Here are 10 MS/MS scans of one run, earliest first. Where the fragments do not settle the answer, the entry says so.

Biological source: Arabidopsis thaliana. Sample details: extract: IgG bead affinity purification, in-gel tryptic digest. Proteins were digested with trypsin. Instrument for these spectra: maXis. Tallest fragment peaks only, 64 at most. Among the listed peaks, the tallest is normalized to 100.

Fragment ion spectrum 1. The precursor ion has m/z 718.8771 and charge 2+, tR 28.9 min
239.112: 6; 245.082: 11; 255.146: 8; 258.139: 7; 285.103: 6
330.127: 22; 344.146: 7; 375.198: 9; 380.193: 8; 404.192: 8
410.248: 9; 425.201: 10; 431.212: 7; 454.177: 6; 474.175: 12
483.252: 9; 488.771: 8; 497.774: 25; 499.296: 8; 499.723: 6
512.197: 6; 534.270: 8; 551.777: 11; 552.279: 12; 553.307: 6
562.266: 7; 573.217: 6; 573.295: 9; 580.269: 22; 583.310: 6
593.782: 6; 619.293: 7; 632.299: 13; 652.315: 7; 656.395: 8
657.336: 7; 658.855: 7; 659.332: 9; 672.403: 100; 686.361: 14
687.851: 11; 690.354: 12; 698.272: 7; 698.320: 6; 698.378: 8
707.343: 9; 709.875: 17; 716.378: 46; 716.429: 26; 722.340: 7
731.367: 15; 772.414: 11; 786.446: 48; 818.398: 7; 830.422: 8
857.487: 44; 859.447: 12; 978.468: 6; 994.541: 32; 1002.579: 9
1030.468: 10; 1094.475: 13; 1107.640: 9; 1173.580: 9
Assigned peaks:
499.296 y4
786.446 y7 +SSL
857.487 y8 +A
994.541 y9 +H
497.774 y9++
1107.640 y10 +L
330.127 b3 +EEA
580.269 b5 +LH
255.146 y2-NH3
488.771 y9-H2O++
425.201 b4-H2O
562.266 b5-H2O
404.192 b8-H2O++
552.279 a5
709.875 parent-H2O++
Suggested sequence: EEALHASSLQVPR
Est. probability: 90%
Intensity explained: 33%; Order not fixed by the main ion series: E1-A3, S7-L9, Q10-R13
Probable co-eluting peptide: DEVDTM(ox)VQEAER [z=2] - b3 344.146, y3 375.198, y5 632.299, y6 731.367, y9 1094.475

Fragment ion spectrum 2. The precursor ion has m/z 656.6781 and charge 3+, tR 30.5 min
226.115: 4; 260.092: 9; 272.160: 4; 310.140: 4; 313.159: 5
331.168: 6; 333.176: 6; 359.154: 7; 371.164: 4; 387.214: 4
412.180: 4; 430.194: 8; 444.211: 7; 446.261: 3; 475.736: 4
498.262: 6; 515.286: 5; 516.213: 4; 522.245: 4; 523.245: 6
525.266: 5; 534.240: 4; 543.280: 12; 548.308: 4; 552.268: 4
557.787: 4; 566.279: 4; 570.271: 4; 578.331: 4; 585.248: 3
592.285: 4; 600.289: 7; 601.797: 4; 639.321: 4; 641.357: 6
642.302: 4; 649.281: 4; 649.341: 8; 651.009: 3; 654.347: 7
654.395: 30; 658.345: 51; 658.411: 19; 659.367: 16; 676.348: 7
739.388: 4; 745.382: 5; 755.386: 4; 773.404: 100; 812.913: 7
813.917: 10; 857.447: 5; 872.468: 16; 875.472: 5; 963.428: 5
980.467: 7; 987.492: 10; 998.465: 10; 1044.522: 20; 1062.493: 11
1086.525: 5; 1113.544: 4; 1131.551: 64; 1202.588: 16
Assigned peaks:
875.472 y7
745.382 y13++
813.917 y14++ +H
578.331 b5
980.467 b9
658.345 y5-NH3
651.009 parent-NH3+++
Suggested sequence: EIVHVESGELSIQRPM(ox)K
Est. probability: 90%
Intensity explained: 13%; Order not fixed by the main ion series: E1-V3, E6-E9, S11-K17

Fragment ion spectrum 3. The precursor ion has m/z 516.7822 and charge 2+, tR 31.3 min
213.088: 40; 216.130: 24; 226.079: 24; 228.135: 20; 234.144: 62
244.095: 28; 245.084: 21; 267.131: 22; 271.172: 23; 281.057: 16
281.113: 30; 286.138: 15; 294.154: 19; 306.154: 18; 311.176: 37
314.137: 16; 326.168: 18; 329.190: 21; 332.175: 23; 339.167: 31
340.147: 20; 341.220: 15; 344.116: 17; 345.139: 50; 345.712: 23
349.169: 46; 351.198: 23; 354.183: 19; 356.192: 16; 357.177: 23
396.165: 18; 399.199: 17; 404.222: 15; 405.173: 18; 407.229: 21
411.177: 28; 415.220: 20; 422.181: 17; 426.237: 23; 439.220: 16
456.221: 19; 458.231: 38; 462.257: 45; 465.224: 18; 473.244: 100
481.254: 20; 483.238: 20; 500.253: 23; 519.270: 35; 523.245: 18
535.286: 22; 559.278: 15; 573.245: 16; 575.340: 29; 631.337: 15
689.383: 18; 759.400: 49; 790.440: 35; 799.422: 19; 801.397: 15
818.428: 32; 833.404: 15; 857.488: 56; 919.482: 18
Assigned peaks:
234.144 y2 +SK
349.169 y3 +D
462.257 y4 +L
575.340 y5 +L
689.383 y6 +N
818.428 y7 +E
919.482 y8 +T
458.231 b4
799.422 b7 +LLD
801.397 y7-NH3
326.168 b3-H2O
339.167 int(ENL-H2O)
341.220 int(NLL)
345.139 int(TEN)
357.177 int(ENL)
Suggested sequence: LTENLLDSK
Est. probability: 99%
Intensity explained: 28%; Order not fixed by the main ion series: S8-K9

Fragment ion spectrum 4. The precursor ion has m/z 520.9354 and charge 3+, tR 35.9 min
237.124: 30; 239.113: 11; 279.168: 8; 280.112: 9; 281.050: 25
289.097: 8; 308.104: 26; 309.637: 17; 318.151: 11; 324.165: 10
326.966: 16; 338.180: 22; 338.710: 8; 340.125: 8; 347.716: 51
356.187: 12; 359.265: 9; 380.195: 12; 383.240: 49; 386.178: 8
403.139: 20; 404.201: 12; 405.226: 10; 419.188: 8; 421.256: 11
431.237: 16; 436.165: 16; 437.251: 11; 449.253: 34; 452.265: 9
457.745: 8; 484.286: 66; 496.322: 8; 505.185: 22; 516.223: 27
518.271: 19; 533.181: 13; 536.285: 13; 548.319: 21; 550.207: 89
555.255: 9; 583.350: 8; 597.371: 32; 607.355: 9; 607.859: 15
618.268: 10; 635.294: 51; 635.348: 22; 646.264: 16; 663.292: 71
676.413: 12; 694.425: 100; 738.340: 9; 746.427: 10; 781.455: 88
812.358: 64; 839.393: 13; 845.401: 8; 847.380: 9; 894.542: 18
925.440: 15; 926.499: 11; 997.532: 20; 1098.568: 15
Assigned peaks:
359.265 y3 +VLK
496.322 y4 +H
583.350 y5 +S
926.499 y8 +DDI
997.532 y9 +A
1098.568 y10 +T
635.294 b6
237.124 a2
Suggested sequence: TYTPTADDISHVLK
Est. probability: 90%
Intensity explained: 11%; Order not fixed by the main ion series: T1-P4, D7-I9, V12-K14
Probable co-eluting peptide: FC(cam)QNILSPLTHVK [z=3] - b2 308.104, y3 383.240, b3 436.165, y4 484.286, b4 550.207, y5 597.371, b5 663.292, y6 694.425, y7 781.455, y8 894.542

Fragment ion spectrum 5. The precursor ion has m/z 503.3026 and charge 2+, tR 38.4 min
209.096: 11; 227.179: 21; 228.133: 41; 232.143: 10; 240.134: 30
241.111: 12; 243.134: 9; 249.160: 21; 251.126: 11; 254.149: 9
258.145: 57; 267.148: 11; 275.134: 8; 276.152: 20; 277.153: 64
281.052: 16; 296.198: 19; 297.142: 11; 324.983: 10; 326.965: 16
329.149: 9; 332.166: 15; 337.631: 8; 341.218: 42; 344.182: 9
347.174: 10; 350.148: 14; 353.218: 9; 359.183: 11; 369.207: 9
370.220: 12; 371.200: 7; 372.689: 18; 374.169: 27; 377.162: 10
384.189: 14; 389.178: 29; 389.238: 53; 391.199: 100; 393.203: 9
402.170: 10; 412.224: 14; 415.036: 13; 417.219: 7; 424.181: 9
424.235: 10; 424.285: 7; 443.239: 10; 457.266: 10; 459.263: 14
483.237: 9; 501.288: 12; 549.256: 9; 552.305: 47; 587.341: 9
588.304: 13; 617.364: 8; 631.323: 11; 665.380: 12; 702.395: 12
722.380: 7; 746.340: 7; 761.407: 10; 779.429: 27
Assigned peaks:
276.152 y2 +EK
389.238 y3 +L
552.305 y4 +Y
665.380 y5 +L
779.429 y6 +N
227.179 b2 +LL
341.218 b3 +N
617.364 b5 +LY
258.145 y2-H2O
761.407 y6-H2O
391.199 int(NLY)
Suggested sequence: LLNLYLEK
Est. probability: 98%
Intensity explained: 36%; Order not fixed by the main ion series: E7-K8

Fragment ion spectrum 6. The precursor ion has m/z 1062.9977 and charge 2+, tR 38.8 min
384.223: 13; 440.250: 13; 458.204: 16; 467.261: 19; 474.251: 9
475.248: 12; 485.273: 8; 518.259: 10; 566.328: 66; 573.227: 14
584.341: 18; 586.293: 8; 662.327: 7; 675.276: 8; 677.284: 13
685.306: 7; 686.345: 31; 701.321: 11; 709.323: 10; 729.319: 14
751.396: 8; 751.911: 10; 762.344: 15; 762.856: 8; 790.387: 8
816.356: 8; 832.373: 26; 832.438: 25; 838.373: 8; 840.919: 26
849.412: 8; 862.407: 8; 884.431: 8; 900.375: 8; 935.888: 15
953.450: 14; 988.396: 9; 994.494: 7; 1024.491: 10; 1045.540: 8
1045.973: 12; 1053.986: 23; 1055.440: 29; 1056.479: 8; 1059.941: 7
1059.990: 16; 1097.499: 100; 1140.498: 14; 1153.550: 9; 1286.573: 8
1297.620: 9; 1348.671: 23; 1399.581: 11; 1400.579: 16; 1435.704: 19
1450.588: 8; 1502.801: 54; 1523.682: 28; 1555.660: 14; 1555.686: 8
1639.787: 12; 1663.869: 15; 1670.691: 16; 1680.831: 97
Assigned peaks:
709.323 y5
1639.787 y13
1523.682 y12-NH3
762.344 y12-NH3++
1286.573 b11-NH3
1053.986 parent-H2O++
Suggested sequence: QLEDVSNQM(ox)LELYEQNR
Est. probability: 60%

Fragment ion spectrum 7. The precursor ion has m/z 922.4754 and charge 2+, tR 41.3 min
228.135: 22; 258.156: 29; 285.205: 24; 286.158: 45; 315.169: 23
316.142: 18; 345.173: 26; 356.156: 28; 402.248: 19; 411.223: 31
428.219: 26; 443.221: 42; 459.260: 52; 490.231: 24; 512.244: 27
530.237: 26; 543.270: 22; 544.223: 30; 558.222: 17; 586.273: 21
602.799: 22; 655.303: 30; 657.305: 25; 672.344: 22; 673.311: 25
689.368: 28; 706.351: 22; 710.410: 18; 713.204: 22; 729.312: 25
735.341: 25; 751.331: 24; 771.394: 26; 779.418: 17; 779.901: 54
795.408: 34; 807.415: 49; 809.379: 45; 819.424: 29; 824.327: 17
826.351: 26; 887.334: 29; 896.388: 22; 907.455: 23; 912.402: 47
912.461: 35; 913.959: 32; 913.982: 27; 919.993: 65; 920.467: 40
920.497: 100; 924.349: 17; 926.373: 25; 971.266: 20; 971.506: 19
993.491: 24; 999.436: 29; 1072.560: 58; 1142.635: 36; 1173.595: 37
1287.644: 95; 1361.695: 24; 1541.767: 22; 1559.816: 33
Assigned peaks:
402.248 y4
459.260 y5 +G
971.506 y9
1072.560 y10 +T
1173.595 y11 +T
1287.644 y12 +N
779.901 y15++ +SAI
286.158 b2 +WV
807.415 y8-NH3
1541.767 y15-NH3
771.394 y15-NH3++
258.156 a2
913.959 parent-NH3++
228.135 int(IGG)
Suggested sequence: WVSAINTTFDHIGGGLR
Est. probability: 90%
Intensity explained: 28%; Order not fixed by the main ion series: W1-V2, S3-I5, F9-I12, G14-R17

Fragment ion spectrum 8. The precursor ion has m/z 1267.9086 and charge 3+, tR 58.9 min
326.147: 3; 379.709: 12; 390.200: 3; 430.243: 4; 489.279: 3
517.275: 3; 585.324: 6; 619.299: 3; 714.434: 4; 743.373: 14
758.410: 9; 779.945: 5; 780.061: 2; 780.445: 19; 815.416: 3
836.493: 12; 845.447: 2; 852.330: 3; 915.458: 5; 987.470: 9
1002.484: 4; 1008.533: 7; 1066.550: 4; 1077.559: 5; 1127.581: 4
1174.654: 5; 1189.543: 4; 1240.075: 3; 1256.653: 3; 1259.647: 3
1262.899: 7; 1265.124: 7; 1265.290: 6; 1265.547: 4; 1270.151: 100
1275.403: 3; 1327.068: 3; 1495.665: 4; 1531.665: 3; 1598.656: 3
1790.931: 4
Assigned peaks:
430.243 y3 +PWK
517.275 y4 +S
743.373 y6 +PE
915.458 y8 +TA
1002.484 y9 +S
987.470 y17++
1327.068 b22++
Suggested sequence: GMYMLFDDDQDNNLRPQEIEDLFSTAPESPWK
Est. probability: 60%

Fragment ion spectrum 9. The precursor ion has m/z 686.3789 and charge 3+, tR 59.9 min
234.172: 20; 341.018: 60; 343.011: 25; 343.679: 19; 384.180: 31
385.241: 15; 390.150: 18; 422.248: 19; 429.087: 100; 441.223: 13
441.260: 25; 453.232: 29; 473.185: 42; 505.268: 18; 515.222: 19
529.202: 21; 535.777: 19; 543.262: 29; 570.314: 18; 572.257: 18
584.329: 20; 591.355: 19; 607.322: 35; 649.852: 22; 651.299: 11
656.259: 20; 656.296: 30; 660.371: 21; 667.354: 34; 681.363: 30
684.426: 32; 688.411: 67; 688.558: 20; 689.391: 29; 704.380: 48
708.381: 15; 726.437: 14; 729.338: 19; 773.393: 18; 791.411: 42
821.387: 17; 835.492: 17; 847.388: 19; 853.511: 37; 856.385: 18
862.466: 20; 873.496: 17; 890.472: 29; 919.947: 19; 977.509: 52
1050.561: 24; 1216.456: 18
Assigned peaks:
607.322 y5
704.380 y6 +P
791.411 y7 +S
890.472 y8 +V
977.509 y9 +S
584.329 b5
853.511 b8 +IGV
773.393 y7-H2O
453.232 b4-H2O
835.492 b8-H2O
Suggested sequence: ELIDLIGVVQSVSPTMSIR
Est. probability: 90%
Intensity explained: 23%; Order not fixed by the main ion series: E1-L5, I6-V8, V9-Q10, T15-R19

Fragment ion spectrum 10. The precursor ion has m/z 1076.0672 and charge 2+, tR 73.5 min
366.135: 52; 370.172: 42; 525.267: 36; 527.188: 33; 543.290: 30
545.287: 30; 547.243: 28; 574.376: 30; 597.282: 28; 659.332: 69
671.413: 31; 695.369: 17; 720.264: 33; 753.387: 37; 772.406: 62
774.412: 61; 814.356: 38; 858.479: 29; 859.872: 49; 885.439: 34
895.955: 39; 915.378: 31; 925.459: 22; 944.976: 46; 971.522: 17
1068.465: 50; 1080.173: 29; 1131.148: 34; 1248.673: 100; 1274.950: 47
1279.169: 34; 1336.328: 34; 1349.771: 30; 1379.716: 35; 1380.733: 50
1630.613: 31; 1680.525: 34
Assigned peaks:
695.369 y6
925.459 y8 +ET
1248.673 y11 +PIL
1379.716 y12 +M
772.406 b7
885.439 b8-H2O
Suggested sequence: TDLDTLLMPILETLYNASK
Est. probability: 90%
Intensity explained: 19%; Order not fixed by the main ion series: T1-L7, P9-L11, E12-T13, L14-K19